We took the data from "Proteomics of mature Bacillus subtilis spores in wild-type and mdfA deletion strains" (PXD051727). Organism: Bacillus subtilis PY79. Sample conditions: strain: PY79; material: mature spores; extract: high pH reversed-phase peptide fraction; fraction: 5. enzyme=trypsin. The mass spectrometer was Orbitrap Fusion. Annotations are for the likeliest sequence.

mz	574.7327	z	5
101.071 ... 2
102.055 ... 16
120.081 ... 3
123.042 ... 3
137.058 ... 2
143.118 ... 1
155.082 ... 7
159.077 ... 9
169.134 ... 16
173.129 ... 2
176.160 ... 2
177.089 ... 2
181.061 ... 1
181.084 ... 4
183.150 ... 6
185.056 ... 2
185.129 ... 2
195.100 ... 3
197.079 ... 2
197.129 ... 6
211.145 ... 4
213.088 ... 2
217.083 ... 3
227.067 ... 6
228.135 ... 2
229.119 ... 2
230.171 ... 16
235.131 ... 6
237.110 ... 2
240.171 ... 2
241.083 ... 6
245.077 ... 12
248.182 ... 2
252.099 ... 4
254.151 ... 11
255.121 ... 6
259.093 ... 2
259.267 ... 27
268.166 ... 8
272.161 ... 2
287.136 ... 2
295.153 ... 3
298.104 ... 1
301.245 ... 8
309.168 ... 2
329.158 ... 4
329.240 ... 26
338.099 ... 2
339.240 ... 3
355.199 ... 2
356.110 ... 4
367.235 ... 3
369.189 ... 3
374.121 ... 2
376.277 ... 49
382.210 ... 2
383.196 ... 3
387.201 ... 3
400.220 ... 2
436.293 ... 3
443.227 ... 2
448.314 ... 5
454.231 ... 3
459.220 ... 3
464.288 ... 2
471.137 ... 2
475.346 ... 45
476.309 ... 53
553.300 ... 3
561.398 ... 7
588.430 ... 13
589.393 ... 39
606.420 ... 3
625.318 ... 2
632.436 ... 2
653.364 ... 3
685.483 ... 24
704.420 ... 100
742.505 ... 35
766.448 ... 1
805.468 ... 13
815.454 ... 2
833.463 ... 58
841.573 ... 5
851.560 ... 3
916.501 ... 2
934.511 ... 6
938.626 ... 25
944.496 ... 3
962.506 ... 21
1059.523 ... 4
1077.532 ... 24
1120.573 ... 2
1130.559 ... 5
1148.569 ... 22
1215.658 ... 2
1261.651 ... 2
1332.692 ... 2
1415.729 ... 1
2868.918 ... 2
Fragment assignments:
* 704.42 = b4
* 833.46 = b5
* 476.31 = b2
* 376.28 = y1
* 475.35 = y2
* 589.39 = b3
* 742.51 = y5
* 329.24 = b1
* 938.63 = y7
* 1077.53 = b7
* 685.48 = y4
* 1148.57 = b8
* 962.51 = b6
* 102.06 = imm(E)
* 169.13 = int PV-CO
* 230.17 = tag ion
* 805.47 = a5
* 588.43 = y3
* 245.08 = int DE
* 254.15 = int PVG
* 159.08 = int TG
* 301.25 = a1
* 268.17 = int GIP
* 561.40 = a3
* 155.08 = int GP
* 934.51 = a6
* 241.08 = int EE-H2O
* 183.15 = int IP-CO
* 227.07 = int DE-H2O
* 197.13 = int PV
* 841.57 = y6
* 1130.56 = b8-H2O
* 448.31 = a2
* 356.11 = int DEE-H2O
* 211.15 = int IP
* 1059.52 = b7-H2O
* 120.08 = imm(F)
* 217.08 = int DE-CO
* 944.50 = b6-H2O
* 367.24 = int GIPV
* 464.29 = int PVGPL
* 259.09 = int EE
* 1261.65 = b9
* 374.12 = int DEE
* 815.45 = b5-H2O
* 229.12 = int LD
* 400.22 = int ATVQ
* 228.14 = int VQ
* 1120.57 = a8
* 287.14 = int QTG
* 272.16 = int ATV
* 101.07 = imm(Q)
* 1332.69 = b10
* 185.13 = int AI
* 1415.73 = b11-H2O
Call: (+229.16)-VFLDEEN(+0.98)AIATVQTGIPVGPLVK(+229.16) (prob. 0.99)
PTMs: a TMT 6/10/11-plex tag on the N-terminus, deamidation on N7 and a TMT 6/10/11-plex tag on K23; Precursor mass error: +0.6 ppm; Intensity explained: 84%; Protein match: Uncharacterized FAD-linked oxidoreductase YvdP (yvdP, O06997); Location: 89-111; Taxon: Bacillus subtilis